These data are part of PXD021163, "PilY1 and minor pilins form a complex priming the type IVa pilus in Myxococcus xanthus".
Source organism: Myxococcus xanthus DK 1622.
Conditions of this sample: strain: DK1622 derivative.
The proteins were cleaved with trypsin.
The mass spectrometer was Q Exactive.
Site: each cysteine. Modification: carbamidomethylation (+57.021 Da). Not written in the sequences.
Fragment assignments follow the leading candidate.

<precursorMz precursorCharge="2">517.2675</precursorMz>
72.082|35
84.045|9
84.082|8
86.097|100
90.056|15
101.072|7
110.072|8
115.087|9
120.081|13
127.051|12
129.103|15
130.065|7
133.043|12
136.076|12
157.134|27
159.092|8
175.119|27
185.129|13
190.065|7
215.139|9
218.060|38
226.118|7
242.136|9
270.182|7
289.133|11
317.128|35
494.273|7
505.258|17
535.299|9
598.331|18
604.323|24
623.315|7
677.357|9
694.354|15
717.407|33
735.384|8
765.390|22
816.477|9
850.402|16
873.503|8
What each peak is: 175.119 is y1 +R | 505.258 is y4 +CGI | 604.323 is y5 +V | 717.407 is y6 +I | 816.477 is y7 +V | 873.503 is y8 +G | 218.060 is b2 +CG | 317.128 is b3 +V | 133.043 is a1 | 190.065 is a2 | 289.133 is a3 | 270.182 is internal GVI | 72.082 is imm. V | 86.097 is imm. L/I
Match: CGVIVCGIR 99%
Mods: only the fixed ones
Calculated monoisotopic mass: 1032.5209 Da
Backbone bonds with an ion: 6 of 8
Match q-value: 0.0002
Measured neutral mass: 1032.520 Da
Residues whose order the peaks leave open: C6-I8